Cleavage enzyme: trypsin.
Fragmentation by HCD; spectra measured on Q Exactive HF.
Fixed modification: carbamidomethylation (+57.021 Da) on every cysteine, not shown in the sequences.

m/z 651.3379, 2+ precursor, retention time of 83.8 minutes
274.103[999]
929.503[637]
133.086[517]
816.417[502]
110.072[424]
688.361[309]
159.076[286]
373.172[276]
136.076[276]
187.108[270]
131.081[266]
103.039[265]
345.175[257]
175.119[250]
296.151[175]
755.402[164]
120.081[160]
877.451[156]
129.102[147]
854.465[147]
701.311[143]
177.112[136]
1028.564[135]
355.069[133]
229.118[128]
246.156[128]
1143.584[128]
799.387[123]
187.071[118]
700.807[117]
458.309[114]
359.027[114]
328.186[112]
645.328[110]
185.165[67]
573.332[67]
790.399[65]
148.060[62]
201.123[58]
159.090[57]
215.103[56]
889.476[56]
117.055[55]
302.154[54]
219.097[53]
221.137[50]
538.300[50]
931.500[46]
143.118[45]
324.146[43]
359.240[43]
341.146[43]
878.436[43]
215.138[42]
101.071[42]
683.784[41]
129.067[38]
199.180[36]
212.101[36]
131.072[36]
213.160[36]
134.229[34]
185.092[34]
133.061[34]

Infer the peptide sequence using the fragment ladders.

In neutral form, the 2+ precursor at m/z 651.3379 has a mass of 1300.661 Da.

From a start of water plus a proton (19.018), the y ions read from the C-terminal end:
y1 175.119: +156.101 = R
y2 246.156: +71.037 = A
y3 359.240: +113.084 = L/I
y4 458.309: +99.069 = V
y5 573.332: +115.023 = D
y6 688.361: +115.029 = D
y7 816.417: +128.056 = Q
y8 929.503: +113.086 = L/I
y9 1028.564: +99.061 = V
MH+ exceeds the last y ion by 273.10, corresponding to perhaps C(+57.02) + L/I, or S + W (order unknown)

b series read N-terminus first; origin at a proton (1.007):
b2 159.076: +158.069 = perhaps A + S, or G + T (order unknown)
b3 274.103: +115.027 = D
b4 373.172: +99.069 = V

The steps fix [158.069 Da]DVLQDDVLAR, where a mass stands for residues that they leave open. L is written for L/I.

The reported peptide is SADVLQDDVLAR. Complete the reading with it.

158.069: SA, 158.069 by calculation
Calculated mass 1300.662 Da; observed 1300.661 Da.

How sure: confident
Ions assigned:
mz,ion
175.119,y1
246.156,y2
359.240,y3
458.309,y4
573.332,y5
688.361,y6
816.417,y7
929.503,y8
1028.564,y9
159.076,b2
274.103,b3
373.172,b4
799.387,y7-NH3
131.081,a2
345.175,a4
185.165,int VL-CO
187.071,int AD
187.108,int DV-CO
213.160,int VL
215.103,int DV
328.186,int DVL
101.071,immonium Q